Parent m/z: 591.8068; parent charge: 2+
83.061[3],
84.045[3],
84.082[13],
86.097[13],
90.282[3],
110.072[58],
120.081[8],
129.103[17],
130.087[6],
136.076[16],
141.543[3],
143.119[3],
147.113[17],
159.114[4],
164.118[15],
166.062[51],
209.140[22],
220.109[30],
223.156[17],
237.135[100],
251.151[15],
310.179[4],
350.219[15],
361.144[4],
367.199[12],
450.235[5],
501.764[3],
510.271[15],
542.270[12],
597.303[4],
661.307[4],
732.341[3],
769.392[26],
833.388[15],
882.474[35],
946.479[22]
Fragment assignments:
147.11  y1
310.18  y2
367.20  y3
661.31  y5
732.34  y6
833.39  y7
946.48  y8
542.27  y9++
237.14  b2
350.22  b3
129.10  y1-H2O
130.09  y1-NH3
450.24  y4-CH4SO
597.30  y5-CH4SO
769.39  y7-CH4SO
882.47  y8-CH4SO
510.27  y9-CH4SO++
209.14  a2
223.16  internal HL-CO
251.15  internal HL
84.08  imm(K-NH3)
86.10  imm(L/I)
110.07  imm(H)
120.08  imm(F)
136.08  imm(Y)
Sequences that fit:
- VHLTAFM[+15.9949]GYK - 0.99
PTMs: oxidation on M7
Calculated mass: 1181.5903 Da
Explained intensity: 80%
Bond coverage: 8 of 9
Protein: Large ribosomal subunit protein uL3 (rpl3, P34113)
Taxon: Dictyostelium discoideum
Precursor neutral mass: 1181.599 Da
Order taken from the database: F6-M7

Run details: The sample was prepared from Dictyostelium discoideum. The sample was digested using trypsin. Which instrument and fragmentation? Q Exactive and HCD.